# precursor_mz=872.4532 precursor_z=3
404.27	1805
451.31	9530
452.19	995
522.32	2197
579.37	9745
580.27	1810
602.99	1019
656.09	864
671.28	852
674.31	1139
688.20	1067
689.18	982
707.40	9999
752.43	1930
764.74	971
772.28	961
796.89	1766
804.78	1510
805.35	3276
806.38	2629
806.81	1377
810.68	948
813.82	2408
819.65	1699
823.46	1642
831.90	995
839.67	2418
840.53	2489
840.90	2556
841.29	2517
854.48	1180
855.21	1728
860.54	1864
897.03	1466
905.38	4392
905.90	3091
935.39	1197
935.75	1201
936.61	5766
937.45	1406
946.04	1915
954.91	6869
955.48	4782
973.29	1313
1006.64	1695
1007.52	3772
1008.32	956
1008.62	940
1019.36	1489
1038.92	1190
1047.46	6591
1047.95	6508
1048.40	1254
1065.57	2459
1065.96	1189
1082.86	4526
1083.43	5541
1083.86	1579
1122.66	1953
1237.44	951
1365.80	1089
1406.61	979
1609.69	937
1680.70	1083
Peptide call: [+304.2071]-VYANAIADDQDEAEVQGAK[+304.2071], very high
Mods: a TMTpro tag on the N-terminus and a TMTpro tag on K19
Calculated monoisotopic mass: 2614.3372 Da
Intensity explained: 58%
Cleavages seen: 14 of 18
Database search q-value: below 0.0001
Protein: Calcium-binding protein (KY5_3621c, A0A291QAC4)
Position in protein: 147-165
Measured neutral mass: 2614.338 Da
Fragment matches: {"b1": 404.27, "y1": 451.31, "y1 13C": 452.19, "y2": 522.32, "y3": 579.37, "y3 13C": 580.27, "b10-H2O++": 674.31, "y4": 707.40, "b4": 752.43, "b12++ or y12++": 805.35, "b5": 823.46, "y13++": 840.53, "y14++": 897.03, "b14++": 905.38, "y6": 935.39, "b6": 936.61, "b6 13C": 937.45, "b15-H2O++": 946.04, "b15++": 954.91, "y7": 1006.64, "b7": 1007.52, "b17++": 1047.46, "b18++": 1083.43, "b8": 1122.66, "b10": 1365.80, "b12": 1609.69, "b13": 1680.70}

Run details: Sample from Streptomyces formicae. Digestion was done with trypsin. Instrument and fragmentation method: Orbitrap Eclipse, CID. Fragments were measured at unit resolution, so match them within 0.5 m/z.